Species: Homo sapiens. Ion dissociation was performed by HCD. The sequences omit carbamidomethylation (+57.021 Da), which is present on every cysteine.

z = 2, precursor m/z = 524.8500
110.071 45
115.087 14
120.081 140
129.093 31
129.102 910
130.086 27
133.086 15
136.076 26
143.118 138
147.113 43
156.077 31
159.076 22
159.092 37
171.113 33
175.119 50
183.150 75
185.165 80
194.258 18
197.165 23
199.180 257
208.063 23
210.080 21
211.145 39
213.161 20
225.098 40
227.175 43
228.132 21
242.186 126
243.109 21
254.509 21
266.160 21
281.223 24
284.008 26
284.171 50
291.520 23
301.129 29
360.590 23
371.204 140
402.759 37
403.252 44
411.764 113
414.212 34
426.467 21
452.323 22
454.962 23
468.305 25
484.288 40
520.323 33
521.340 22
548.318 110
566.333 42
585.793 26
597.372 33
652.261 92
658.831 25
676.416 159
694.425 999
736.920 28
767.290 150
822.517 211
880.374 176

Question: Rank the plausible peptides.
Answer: {"ILKPLISHK": 0.99}

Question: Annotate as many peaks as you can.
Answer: {"y6": 694.43, "y1-H2O": 129.10, "a2": 199.18, "y7": 822.52, "y6-H2O": 676.42, "y3": 371.20, "int LK": 242.19, "y7(2+)": 411.76, "int PLISH": 548.32, "int PL-CO": 183.15, "y2": 284.17, "H immonium": 110.07, "y7-NH3(2+)": 403.25, "y1": 147.11, "b2": 227.18, "int SH": 225.10, "y4": 484.29, "int PL": 211.15, "y7-H2O(2+)": 402.76, "y5": 597.37, "y1-NH3": 130.09, "y8(2+)": 468.31, "b4": 452.32, "y2-H2O": 266.16}

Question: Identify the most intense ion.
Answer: The signal at m/z 694.425 is annotated y6: the last 6 residues (PLISHK), charge 1+.

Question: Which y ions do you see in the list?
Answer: y1, y2, y3, y4, y5, y6, y7 and y8.

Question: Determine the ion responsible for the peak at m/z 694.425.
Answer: The signal at m/z 694.425 is annotated y6: the last 6 residues (PLISHK), charge 1+.